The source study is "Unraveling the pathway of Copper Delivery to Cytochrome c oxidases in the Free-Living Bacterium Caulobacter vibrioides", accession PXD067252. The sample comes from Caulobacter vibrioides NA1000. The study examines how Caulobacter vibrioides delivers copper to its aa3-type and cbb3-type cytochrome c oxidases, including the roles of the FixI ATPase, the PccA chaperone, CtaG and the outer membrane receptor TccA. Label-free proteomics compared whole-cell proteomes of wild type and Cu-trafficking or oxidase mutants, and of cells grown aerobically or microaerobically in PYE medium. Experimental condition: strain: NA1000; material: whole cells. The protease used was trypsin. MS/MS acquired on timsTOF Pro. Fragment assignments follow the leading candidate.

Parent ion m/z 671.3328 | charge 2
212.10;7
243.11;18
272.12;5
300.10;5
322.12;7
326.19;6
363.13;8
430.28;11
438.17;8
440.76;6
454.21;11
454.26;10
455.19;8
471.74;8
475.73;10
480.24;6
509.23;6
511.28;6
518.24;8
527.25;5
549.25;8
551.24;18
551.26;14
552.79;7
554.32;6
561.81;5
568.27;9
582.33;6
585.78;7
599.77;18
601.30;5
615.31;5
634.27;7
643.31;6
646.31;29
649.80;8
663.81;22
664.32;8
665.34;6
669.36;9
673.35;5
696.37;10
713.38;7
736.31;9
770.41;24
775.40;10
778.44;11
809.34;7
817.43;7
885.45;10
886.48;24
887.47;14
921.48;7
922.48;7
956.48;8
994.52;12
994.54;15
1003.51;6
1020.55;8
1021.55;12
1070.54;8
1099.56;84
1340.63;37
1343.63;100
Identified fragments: 322.12 y3, 549.25 y5, 646.31 y6, 1099.56 y10, 243.11 b3, 455.19 b5, 568.27 b6, 696.37 b7, 921.48 b9, 1020.55 b10, 438.17 b5-17, 551.24 b6-17, 775.40 b8-18, 1003.51 b10-17
Rank 1: AGNPDLKPQVTDS
Estimated probability: 0.99
Chemical formula: C56H92N16O22
Error: -4.6 ppm
Share of listed intensity explained: 28%
From protein: TonB-dependent receptor (CCNA_00858, A0A0H3C6P3)
Observed mass: 1340.651 Da
Cleavage: one end was not made by the enzyme
Residues the ladder does not order: A1-N3, P4-D5, T11-S13